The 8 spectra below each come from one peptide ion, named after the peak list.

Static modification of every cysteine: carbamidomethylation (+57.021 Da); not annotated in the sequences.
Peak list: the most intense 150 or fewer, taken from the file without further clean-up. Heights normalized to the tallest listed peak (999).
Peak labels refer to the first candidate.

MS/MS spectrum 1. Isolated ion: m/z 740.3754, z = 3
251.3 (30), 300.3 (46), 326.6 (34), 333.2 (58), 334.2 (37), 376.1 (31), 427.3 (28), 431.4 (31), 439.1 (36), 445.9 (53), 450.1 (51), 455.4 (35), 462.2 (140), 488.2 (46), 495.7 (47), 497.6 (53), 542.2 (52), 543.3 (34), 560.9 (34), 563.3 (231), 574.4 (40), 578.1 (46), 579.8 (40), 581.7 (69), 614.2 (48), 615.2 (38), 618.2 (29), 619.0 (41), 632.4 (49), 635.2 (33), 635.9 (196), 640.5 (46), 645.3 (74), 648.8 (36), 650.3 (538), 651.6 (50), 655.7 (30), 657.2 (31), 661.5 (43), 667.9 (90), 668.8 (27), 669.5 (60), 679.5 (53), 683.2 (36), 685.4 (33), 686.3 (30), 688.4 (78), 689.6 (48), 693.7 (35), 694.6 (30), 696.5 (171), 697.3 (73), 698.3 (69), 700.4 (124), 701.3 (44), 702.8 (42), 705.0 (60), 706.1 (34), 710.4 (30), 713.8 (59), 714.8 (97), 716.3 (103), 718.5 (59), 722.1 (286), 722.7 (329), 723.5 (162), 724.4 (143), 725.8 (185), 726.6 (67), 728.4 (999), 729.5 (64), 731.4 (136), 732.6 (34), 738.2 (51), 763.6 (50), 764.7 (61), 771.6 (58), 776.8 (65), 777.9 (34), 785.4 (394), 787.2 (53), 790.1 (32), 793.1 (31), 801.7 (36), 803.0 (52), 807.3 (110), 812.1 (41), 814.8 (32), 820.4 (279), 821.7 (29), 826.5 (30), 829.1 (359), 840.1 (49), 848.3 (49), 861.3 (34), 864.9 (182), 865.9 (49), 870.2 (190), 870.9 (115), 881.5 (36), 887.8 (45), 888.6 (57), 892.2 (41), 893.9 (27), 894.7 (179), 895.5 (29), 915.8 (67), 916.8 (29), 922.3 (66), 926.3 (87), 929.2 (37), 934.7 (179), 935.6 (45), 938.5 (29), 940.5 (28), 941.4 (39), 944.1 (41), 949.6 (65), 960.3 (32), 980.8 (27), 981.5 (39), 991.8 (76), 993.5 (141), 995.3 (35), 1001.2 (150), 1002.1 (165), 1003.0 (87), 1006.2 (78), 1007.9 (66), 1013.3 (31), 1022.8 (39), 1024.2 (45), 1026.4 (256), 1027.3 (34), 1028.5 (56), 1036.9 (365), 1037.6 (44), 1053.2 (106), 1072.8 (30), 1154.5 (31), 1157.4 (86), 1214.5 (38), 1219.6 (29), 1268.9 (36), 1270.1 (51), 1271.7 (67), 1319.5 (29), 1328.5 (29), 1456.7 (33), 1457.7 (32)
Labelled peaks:
| m/z | ion |
|---|---|
| 333.2 | y_3 +DAK |
| 462.2 | y_4 +E |
| 563.3 | y_5 +T |
| 650.3 | y_6 +S |
| 820.4 | y_8 +GI |
| 635.9 | b_12(2+) |
| 700.4 | b_13(2+) +E |
| 1456.7 | b_14 +G |
| 785.4 | b_15(2+) +I |
| 829.1 | b_16(2+) +S |
| 1036.9 | b_20(2+) |
| 870.9 | b_17-18(2+) or b_17-17(2+) |
| 1457.7 | b_14+i |
Leading candidate: ATSEPSQLLVMLEGISTEDAK - 90%
Calculated mass: 2218.1039 Da | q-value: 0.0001 | Residues whose order the peaks leave open: A1-L12, D19-A20

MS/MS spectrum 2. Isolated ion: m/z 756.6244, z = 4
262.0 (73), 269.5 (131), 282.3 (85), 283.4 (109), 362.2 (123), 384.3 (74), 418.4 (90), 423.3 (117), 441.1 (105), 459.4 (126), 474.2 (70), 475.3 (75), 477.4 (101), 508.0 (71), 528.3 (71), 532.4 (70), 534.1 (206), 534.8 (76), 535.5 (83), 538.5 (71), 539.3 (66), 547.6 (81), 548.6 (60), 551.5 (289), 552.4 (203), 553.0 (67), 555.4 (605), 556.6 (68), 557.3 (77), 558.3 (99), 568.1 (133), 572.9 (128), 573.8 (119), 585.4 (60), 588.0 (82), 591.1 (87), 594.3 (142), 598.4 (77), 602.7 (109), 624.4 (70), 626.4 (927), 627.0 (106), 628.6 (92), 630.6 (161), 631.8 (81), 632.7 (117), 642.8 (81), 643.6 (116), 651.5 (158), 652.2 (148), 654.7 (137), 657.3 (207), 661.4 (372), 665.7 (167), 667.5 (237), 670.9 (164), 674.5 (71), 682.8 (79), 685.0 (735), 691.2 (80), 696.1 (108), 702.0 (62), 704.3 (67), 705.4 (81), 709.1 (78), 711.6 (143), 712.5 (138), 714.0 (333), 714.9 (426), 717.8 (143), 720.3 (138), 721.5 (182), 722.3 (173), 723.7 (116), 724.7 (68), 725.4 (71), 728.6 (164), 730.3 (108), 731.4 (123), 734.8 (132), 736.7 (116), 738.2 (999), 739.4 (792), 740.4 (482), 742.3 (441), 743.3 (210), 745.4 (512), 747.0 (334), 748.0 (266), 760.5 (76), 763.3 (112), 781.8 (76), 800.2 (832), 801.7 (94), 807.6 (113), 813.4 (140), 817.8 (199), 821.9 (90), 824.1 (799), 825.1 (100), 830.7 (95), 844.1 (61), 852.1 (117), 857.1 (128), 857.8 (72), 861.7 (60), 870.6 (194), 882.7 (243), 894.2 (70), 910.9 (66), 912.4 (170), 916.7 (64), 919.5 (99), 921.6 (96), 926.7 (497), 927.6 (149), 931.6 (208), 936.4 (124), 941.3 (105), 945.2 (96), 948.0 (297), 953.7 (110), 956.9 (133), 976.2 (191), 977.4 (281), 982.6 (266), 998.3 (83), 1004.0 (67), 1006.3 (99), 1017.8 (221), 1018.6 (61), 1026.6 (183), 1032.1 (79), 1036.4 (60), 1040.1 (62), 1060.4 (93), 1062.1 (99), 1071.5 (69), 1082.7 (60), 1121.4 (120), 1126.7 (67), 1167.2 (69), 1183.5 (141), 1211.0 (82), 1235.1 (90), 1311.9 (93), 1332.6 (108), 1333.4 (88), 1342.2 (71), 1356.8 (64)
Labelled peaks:
| m/z | ion |
|---|---|
| 555.4 | y_5 |
| 626.4 | y_6 +A |
| 882.7 | y_8 +QQ |
| 953.7 | y_9 +A |
| 714.9 | y_22(3+) |
| 1121.4 | y_23(2+) +V |
| 1082.7 | b_10 |
| 921.6 | b_18(2+) |
| 1235.1 | b_25(2+) |
| 538.5 | y_5-17 |
Leading candidate: TDACYATVSIGDAADKTTASAAQQAPVIAR - 90%
Calculated mass: 3022.4666 Da | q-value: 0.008 | Residues whose order the peaks leave open: T1-T7, S9-I10, G11-T18, A19-A21, P26-R30

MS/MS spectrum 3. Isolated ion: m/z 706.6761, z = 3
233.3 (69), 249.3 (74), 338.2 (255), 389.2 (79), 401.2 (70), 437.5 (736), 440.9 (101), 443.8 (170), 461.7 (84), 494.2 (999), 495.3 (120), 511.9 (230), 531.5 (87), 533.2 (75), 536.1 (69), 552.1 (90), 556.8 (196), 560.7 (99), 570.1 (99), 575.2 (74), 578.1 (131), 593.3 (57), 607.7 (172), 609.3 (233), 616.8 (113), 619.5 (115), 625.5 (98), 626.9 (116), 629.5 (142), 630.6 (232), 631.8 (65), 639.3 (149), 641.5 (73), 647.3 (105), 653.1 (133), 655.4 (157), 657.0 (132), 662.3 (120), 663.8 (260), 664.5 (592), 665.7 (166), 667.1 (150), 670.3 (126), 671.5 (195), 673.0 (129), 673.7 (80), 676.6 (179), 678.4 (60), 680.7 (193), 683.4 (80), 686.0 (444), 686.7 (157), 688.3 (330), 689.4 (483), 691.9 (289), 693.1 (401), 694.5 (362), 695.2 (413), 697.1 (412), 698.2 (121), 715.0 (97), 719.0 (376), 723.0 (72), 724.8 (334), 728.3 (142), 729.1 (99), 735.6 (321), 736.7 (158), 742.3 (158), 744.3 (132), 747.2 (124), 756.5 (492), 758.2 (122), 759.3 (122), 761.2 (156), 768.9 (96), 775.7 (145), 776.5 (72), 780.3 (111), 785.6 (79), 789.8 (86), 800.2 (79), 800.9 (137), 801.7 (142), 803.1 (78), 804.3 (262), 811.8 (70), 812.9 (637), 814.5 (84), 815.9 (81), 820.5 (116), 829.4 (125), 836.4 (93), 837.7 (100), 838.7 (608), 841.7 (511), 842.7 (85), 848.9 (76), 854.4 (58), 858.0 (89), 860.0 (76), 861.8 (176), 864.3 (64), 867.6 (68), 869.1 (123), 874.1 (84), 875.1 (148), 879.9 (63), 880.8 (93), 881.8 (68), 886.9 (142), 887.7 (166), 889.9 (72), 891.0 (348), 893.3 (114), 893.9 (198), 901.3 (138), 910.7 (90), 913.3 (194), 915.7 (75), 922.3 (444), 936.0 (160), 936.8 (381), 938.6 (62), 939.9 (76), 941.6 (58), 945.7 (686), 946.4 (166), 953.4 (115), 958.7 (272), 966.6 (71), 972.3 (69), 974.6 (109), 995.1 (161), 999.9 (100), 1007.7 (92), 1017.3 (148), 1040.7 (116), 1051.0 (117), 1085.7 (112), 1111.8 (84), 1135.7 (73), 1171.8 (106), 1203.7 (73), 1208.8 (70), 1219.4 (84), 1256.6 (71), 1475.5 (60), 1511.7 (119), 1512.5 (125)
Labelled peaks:
| m/z | ion |
|---|---|
| 338.2 | y_2 +YR |
| 437.5 | y_3 +V |
| 494.2 | y_4 +G |
| 664.5 | y_6 +GI |
| 735.6 | y_7 +A |
| 836.4 | y_8 +T |
| 1040.7 | y_10 +GF |
| 1111.8 | y_11 +A |
| 670.3 | y_13(2+) +NI |
| 945.7 | y_18(2+) |
| 780.3 | b_7 |
| 1007.7 | b_9 +NI |
| 1135.7 | b_11 +AG |
| 728.3 | b_14(2+) +FTA |
| 1511.7 | b_15 +G |
| 756.5 | b_15(2+) |
| 812.9 | b_16(2+) +I |
| 841.7 | b_17(2+) +G |
| 891.0 | b_18(2+) +V |
| 966.6 | y_9-17 |
| 647.3 | b_6-18 or y_6-17 |
| 495.3 | y_4+i |
| 665.7 | y_6+i |
| 736.7 | y_7+i |
Leading candidate: DIASYDDNIAGFTAGIGVYR - 99%
Calculated mass: 2117.0065 Da | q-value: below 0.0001 | Residues whose order the peaks leave open: D1-I2, A3-D7, N8-I9, Y19-R20

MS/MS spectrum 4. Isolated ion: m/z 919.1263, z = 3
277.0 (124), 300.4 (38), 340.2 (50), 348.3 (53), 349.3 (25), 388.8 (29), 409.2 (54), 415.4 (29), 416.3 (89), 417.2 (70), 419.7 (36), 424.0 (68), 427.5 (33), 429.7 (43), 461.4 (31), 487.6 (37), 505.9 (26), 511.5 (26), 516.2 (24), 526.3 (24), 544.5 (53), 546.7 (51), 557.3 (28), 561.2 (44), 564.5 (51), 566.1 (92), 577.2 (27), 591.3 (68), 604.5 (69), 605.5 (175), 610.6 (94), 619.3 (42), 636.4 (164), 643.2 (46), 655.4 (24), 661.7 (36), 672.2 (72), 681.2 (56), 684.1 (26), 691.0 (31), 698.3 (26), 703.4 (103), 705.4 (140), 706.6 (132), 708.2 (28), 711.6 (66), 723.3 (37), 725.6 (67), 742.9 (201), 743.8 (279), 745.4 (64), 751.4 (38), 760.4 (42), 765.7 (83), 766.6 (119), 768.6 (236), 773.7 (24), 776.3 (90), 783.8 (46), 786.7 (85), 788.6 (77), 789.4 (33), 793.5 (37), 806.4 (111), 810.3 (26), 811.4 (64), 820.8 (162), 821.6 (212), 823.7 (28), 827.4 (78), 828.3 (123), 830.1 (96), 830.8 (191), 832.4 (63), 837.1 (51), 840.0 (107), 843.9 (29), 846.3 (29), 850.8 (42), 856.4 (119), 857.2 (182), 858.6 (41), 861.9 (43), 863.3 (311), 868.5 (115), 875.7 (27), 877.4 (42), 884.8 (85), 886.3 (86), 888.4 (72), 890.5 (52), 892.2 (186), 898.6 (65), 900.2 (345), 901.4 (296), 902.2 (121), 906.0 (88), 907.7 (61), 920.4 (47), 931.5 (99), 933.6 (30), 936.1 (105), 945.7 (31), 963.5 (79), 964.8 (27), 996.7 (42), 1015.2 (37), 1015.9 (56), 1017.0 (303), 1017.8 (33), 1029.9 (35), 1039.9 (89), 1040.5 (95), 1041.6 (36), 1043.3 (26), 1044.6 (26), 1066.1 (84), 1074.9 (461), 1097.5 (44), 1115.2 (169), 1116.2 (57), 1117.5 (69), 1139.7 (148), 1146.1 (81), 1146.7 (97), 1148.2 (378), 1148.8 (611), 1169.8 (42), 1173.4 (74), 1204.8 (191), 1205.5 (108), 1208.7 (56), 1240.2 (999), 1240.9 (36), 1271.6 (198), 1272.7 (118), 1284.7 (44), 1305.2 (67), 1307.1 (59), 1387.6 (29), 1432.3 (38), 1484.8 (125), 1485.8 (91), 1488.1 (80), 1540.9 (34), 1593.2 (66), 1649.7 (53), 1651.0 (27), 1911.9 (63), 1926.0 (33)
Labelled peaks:
| m/z | ion |
|---|---|
| 830.8 | y_7 |
| 945.7 | y_8 +D |
| 1484.8 | y_13 |
| 742.9 | y_13(2+) |
| 820.8 | y_14(2+) +R |
| 856.4 | y_15(2+) +A |
| 900.2 | y_16(2+) +S |
| 1017.0 | y_18(2+) +YA |
| 1148.2 | y_20(2+) +M(+15.99)D |
| 1204.8 | y_21(2+) +L |
| 1240.2 | y_22(2+) +A |
| 277.0 | b_2 +FE |
| 348.3 | b_3 +A |
| 461.4 | b_4 +L |
| 723.3 | b_6 +M(+15.99)D |
| 886.3 | b_7 +Y |
| 1044.6 | b_9 +AS |
| 1271.6 | b_11 +AR |
| 636.4 | b_11(2+) |
| 906.0 | b_16(2+) |
| 1926.0 | b_17 +D |
| 963.5 | b_17(2+) |
| 705.4 | b_6-18 |
| 868.5 | b_7-18 |
| 1097.5 | b_10-18 |
| 1074.9 | y_19(2+) or y_9 |
| 1272.7 | b_11+i |
| 1485.8 | y_13+i |
Leading candidate: FEALM(+15.99)DYASARPEIAEDPVFQLVK - 99%
Calculated mass: 2754.3575 Da | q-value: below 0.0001 | Residues whose order the peaks leave open: F1-E2, M5-D6, P12-E16, P18-K24

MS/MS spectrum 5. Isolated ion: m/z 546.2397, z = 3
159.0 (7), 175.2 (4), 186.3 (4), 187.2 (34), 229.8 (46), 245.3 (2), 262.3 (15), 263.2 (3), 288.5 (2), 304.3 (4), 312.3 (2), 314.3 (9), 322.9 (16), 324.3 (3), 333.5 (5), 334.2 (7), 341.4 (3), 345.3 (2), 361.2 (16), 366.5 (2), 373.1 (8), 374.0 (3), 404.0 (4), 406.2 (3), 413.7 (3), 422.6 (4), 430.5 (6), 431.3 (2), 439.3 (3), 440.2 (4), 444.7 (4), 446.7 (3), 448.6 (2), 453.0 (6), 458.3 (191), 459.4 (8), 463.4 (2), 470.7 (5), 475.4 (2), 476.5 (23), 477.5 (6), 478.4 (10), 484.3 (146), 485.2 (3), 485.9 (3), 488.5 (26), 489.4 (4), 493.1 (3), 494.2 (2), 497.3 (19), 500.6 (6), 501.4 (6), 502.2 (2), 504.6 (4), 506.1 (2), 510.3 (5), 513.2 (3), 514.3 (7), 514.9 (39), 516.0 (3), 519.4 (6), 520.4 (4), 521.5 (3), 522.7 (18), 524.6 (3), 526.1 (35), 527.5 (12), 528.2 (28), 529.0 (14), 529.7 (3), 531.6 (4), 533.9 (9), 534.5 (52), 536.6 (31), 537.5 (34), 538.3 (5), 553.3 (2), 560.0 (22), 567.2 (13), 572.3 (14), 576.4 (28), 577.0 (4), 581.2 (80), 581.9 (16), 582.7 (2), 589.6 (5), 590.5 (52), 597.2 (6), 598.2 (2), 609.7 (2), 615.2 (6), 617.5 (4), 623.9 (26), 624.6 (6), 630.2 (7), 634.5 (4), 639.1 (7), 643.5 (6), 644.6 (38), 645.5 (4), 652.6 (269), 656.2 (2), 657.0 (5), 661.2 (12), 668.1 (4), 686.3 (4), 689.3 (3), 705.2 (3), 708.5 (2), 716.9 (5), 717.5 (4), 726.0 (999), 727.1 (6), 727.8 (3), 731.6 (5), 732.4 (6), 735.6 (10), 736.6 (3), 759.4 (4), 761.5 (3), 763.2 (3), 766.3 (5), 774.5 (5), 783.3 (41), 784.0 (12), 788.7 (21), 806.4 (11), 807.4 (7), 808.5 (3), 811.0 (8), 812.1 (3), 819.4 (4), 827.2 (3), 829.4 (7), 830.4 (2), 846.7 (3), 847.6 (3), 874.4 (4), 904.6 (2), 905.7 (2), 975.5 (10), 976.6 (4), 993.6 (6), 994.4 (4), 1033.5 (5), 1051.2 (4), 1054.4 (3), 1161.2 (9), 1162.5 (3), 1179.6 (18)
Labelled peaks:
| m/z | ion |
|---|---|
| 458.3 | y_4 |
| 229.8 | y_4(2+) |
| 644.6 | y_5 +W |
| 560.0 | y_9(2+) |
| 623.9 | y_10(2+) +K |
| 652.6 | y_11(2+) +G |
| 726.0 | y_12(2+) +F |
| 484.3 | y_12(3+) |
| 783.3 | y_13(2+) +D |
| 187.2 | b_2 +AD |
| 590.5 | b_10(2+) |
| 488.5 | b_9-18(2+) |
| 581.2 | b_10-18(2+) |
| 459.4 | y_4+i |
| 645.5 | y_5+i |
Leading candidate: ADFGKPM(+15.99)DDWPGER - 99%
Calculated mass: 1635.6988 Da | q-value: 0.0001 | Residues whose order the peaks leave open: P6-D9, P11-R14

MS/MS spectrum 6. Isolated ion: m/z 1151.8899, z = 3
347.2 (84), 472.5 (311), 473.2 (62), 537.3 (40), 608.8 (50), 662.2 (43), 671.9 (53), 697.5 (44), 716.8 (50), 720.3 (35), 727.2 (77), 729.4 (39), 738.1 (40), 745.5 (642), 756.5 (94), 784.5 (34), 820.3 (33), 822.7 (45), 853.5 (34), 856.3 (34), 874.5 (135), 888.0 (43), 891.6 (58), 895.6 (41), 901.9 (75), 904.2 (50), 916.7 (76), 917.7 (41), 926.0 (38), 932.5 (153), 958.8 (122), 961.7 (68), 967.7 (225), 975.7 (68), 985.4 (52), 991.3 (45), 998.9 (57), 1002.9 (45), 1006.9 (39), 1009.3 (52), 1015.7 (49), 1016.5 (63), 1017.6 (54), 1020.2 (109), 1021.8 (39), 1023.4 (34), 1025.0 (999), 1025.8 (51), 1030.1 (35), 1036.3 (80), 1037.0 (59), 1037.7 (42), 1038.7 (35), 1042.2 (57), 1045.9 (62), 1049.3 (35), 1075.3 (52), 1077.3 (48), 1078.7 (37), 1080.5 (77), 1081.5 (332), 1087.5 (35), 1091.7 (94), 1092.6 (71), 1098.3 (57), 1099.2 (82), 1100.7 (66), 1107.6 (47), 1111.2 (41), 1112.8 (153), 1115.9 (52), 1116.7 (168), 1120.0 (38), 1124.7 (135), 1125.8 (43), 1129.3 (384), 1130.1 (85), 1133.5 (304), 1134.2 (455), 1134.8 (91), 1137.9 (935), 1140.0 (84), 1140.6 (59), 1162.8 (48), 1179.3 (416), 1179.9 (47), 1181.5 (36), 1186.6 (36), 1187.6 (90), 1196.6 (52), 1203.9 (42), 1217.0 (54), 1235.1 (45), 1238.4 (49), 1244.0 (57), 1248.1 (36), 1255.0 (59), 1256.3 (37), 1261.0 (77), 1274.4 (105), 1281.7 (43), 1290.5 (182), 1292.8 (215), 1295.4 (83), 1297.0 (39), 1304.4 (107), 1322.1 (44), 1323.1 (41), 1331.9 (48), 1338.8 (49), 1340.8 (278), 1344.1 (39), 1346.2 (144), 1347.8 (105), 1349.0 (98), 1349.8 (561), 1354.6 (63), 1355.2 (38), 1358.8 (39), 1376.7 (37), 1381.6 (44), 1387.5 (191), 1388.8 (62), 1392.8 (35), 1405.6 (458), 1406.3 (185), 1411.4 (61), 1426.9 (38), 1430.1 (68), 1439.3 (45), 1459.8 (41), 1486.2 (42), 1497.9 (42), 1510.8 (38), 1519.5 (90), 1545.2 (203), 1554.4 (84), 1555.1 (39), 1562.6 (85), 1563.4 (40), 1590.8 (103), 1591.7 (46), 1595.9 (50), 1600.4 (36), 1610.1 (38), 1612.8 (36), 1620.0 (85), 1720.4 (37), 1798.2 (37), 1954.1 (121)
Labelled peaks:
| m/z | ion |
|---|---|
| 347.2 | y_3 +GDR |
| 745.5 | y_7 |
| 874.5 | y_8 +E |
| 1025.0 | y_19(2+) |
| 1081.5 | y_20(2+) +I |
| 1137.9 | y_21(2+) +L |
| 1187.6 | y_22(2+) +V |
| 1349.8 | y_25(2+) +PNL |
| 1562.6 | y_29(2+) |
| 756.5 | b_7 |
| 1080.5 | b_10 +PNL |
| 1292.8 | b_12 +VL |
| 1590.8 | b_15 +INA |
| 1290.5 | b_24(2+) |
| 1129.3 | y_21-18(2+) |
| 1340.8 | y_25-18(2+) |
| 1346.2 | b_25-18(2+) |
| 1545.2 | b_29-18(2+) |
| 967.7 | b_9 or y_18(2+) |
Leading candidate: ESLPDTLPNLVLINAGTNDCIQNSEPETAGDR - 98%
Calculated mass: 3452.6366 Da | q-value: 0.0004 | Residues whose order the peaks leave open: E1-L3, P4-L7, P8-L10, N14-A15, G16-S24, P26-A29, G30-R32

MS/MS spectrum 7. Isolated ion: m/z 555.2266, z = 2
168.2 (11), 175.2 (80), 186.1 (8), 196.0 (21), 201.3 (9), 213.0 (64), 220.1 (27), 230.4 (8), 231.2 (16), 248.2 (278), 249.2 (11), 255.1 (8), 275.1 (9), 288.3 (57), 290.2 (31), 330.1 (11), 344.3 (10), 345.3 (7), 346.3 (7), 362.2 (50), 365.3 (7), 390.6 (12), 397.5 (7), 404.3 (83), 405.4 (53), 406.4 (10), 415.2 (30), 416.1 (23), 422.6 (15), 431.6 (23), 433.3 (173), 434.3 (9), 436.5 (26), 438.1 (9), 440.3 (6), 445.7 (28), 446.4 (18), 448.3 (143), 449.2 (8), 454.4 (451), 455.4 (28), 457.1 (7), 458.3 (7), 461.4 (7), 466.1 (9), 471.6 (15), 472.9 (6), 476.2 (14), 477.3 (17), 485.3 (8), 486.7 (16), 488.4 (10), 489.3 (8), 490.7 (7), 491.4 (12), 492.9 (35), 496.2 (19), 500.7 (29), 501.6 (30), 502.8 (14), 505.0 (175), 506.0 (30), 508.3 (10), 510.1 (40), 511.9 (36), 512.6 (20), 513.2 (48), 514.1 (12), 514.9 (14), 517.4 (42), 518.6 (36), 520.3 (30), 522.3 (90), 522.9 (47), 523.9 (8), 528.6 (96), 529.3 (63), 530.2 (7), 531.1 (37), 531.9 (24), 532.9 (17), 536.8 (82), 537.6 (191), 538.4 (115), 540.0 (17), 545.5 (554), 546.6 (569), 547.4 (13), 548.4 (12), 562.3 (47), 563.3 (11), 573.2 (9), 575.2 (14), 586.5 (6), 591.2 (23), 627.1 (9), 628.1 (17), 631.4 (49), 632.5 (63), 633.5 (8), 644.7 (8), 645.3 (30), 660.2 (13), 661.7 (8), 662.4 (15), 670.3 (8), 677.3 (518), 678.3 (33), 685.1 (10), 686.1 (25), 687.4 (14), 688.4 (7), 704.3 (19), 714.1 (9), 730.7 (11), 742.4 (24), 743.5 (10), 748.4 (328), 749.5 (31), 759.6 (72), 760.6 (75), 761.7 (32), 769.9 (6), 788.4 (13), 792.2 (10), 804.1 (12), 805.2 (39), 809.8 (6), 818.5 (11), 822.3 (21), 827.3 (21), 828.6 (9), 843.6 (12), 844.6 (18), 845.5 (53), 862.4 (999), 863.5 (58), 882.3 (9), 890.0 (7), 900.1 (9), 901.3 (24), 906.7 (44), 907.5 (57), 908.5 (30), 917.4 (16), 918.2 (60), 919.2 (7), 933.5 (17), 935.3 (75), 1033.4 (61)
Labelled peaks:
| m/z | ion |
|---|---|
| 175.2 | y_1 +R |
| 288.3 | y_2 +L |
| 448.3 | y_3 +C |
| 562.3 | y_4 +N |
| 677.3 | y_5 +D |
| 748.4 | y_6 +A |
| 862.4 | y_7 +N |
| 248.2 | b_2 +SC |
| 362.2 | b_3 +N |
| 433.3 | b_4 +A |
| 822.3 | b_7 +DNC |
| 935.3 | b_8 +L |
| 845.5 | y_7-17 |
| 415.2 | b_4-18 |
| 531.1 | b_5-17 |
| 805.2 | b_7-17 |
| 220.1 | a_2 |
| 546.6 | prec-18(2+) |
| 434.3 | b_4+i |
| 449.2 | y_3+i |
| 563.3 | y_4+i |
| 678.3 | y_5+i |
| 749.5 | y_6+i |
| 863.5 | y_7+i |
Leading candidate: SCNADNCLR - 99%
Calculated mass: 1108.4390 Da | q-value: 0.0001 | Residues whose order the peaks leave open: S1-C2

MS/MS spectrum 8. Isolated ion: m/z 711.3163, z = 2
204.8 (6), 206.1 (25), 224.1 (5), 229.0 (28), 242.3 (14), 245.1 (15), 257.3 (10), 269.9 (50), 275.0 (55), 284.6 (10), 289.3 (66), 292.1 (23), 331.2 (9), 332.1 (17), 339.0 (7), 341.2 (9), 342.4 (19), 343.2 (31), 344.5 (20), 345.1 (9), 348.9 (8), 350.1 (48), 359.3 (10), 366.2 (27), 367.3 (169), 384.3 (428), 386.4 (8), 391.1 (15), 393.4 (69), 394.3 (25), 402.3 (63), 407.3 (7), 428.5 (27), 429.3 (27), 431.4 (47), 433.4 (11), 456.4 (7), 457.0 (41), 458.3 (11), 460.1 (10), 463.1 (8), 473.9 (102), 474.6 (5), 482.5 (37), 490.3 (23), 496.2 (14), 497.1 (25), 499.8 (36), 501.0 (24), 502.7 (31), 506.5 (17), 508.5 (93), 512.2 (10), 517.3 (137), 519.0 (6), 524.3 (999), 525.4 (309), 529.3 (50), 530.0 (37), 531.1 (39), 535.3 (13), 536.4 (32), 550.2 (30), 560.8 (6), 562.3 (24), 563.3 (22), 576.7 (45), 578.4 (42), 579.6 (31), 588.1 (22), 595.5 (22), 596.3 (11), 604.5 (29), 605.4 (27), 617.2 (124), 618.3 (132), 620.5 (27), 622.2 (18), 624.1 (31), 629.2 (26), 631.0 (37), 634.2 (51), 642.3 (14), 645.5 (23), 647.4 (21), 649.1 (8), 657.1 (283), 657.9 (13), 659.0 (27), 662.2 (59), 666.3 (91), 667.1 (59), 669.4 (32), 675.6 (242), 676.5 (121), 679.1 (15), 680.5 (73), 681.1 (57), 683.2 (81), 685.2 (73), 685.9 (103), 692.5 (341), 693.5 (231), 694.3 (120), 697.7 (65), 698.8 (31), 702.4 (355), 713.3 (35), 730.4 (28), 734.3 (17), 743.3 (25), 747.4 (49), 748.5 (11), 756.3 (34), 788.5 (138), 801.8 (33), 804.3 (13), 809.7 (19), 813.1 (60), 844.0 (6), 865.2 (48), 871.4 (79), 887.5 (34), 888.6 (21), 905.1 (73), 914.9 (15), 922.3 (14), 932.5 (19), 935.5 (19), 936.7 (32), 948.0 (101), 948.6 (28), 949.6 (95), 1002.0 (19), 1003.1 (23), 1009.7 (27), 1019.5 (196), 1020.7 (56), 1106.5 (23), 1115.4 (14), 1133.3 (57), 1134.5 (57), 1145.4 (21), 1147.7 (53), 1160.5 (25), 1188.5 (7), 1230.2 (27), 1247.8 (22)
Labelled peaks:
| m/z | ion |
|---|---|
| 289.3 | y_2 +NR |
| 402.3 | y_3 +L |
| 517.3 | y_4 +D |
| 618.3 | y_5 +T |
| 675.6 | y_6 +G |
| 788.5 | y_7 +I |
| 948.6 | y_8 +C |
| 1019.5 | y_9 +A |
| 1147.7 | y_10 +Q |
| 275.0 | b_2 +CN |
| 634.2 | b_5 +QAC |
| 747.4 | b_6 +I |
| 384.3 | y_3-18 |
| 617.2 | b_5-17 |
| 730.4 | b_6-17 |
| 887.5 | b_8-18 |
| 702.4 | prec-18(2+) |
| 676.5 | y_6+i |
| 748.5 | b_6+i |
| 888.6 | b_8-18+i |
| 1020.7 | y_9+i |
Leading candidate: CNQACIGTDLNR - 99%
Calculated mass: 1420.6187 Da | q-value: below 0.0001 | Residues whose order the peaks leave open: C1-N2, N11-R12

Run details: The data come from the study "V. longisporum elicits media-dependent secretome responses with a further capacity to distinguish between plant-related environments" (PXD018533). The sample analysed here came from Verticillium longisporum. Conditions of this sample: strain: Vl43; material: culture supernatant (exoproteome); medium: simulated xylem medium; time: 4 days in test medium after 4 days pre-culture. Digest: trypsin. Instrument and fragmentation method: LTQ Orbitrap Velos, CID. Fragment m/z values are accurate only to about 0.5.